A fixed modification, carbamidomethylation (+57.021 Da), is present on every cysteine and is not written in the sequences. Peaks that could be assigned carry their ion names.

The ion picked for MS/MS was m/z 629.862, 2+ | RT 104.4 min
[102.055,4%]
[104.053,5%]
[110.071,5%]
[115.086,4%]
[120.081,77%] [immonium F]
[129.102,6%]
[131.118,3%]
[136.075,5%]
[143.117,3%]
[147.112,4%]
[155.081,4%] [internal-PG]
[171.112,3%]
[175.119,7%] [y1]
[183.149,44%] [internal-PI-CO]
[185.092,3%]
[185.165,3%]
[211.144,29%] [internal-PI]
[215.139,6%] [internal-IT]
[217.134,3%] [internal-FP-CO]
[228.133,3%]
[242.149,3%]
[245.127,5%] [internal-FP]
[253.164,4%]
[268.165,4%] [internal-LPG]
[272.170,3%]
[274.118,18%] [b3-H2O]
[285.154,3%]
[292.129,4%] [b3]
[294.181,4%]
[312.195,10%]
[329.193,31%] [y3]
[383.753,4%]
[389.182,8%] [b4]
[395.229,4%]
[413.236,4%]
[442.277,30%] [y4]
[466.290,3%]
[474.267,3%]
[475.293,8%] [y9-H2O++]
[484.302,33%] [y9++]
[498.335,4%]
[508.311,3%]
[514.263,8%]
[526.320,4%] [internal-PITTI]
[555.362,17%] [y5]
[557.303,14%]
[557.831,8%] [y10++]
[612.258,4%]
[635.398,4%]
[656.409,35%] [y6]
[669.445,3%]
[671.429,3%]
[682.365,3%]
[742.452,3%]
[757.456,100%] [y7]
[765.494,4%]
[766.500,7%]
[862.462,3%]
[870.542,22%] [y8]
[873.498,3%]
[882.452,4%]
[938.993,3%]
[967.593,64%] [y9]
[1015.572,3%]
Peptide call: GSFPITTILPGR
Posterior probability: 99%
Mods: none
Molecular formula: C58H95N15O16
Matched intensity: 77%
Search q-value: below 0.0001
Observed mass: 1257.709 Da
Stretches of unproven order: G1-S2, P10-G11

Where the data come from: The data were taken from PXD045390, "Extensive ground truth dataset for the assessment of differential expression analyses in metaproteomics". Protein cleavage by trypsin. Tandem mass spectra were obtained on Orbitrap Exploris 480 by means of HCD fragmentation.